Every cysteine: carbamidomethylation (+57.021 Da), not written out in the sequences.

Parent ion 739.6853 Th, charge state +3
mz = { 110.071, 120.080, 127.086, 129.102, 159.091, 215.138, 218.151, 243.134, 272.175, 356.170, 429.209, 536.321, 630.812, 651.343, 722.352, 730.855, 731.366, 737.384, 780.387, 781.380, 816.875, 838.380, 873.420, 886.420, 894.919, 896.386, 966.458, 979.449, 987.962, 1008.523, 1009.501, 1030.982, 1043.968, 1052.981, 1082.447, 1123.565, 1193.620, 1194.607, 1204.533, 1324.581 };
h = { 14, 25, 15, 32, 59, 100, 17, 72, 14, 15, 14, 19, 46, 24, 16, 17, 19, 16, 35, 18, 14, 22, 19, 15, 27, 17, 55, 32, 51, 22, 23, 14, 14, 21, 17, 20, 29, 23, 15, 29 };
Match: IEWLESHQDADIEDFK[Carbamyl]AK
Confidence in the match: 40%
Assigned peaks:
Imm-H	110.07
Imm-F	120.08
y(1)-H2O	129.10
Imm-W	159.09
a(2)	215.14
y(2)	218.15
b(2)	243.13
b(3)	429.21
y(4)	536.32
y(5)	651.34
y(6)	780.39
y(14) 2+	838.38
y(15)-NH3 2+	886.42
y(15) 2+	894.92
y(16)-NH3 2+	979.45
y(16) 2+	987.96
y(17)-NH3 2+	1043.97
b(11)	1324.58

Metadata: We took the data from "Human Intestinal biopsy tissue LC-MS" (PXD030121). The sample was prepared from Homo sapiens. Conditions of this sample: material: colon biopsy tissue; clinical group: severe ulcerative colitis; treatment: none (no infliximab history). Protease: trypsin. Fragmentation: HCD; instrument: Orbitrap Exploris 480.